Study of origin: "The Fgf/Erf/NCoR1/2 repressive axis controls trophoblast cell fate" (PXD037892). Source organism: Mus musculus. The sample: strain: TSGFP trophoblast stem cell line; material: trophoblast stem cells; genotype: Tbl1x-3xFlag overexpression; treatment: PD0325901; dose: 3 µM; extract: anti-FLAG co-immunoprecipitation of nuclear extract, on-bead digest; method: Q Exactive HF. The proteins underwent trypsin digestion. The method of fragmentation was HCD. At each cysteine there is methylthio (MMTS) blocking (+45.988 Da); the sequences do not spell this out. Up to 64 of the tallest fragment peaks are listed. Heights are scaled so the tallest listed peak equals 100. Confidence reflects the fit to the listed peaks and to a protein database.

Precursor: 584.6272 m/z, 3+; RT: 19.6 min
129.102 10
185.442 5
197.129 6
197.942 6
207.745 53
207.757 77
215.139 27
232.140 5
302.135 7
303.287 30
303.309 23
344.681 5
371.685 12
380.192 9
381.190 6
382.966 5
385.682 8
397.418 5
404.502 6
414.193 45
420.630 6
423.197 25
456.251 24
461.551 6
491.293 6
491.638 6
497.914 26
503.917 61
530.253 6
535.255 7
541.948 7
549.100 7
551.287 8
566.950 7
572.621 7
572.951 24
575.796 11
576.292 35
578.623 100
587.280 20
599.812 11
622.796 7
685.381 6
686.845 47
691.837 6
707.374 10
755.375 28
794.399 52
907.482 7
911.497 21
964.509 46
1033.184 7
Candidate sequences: {"ELHSSPHGLSSESTRK": "firm"}
Modifications: none | Elemental formula: C72H118N24O27 | Precursor error: -0.0 ppm | Share of listed intensity explained: 50% | Bond coverage: 9 of 15 | Organism: Mus musculus | Order not fixed by the main ion series: E1-L2, S11-E12, S13-K16
Annotated peaks: 491.293 is y4, 707.374 is y6 +SE, 794.399 is y7 +S, 907.482 is y8 +L, 964.509 is y9 +G, 551.287 is y10(2+) +H, 599.812 is y11(2+) +P, 686.845 is y13(2+) +SS, 755.375 is y14(2+) +H, 503.917 is y14(3+), 380.192 is b3 +ELH, 423.197 is b8(2+), 129.102 is y1-H2O, 385.682 is b7-H2O(2+), 414.193 is b8-H2O(2+), 215.139 is a2, 578.623 is precursor-H2O(3+)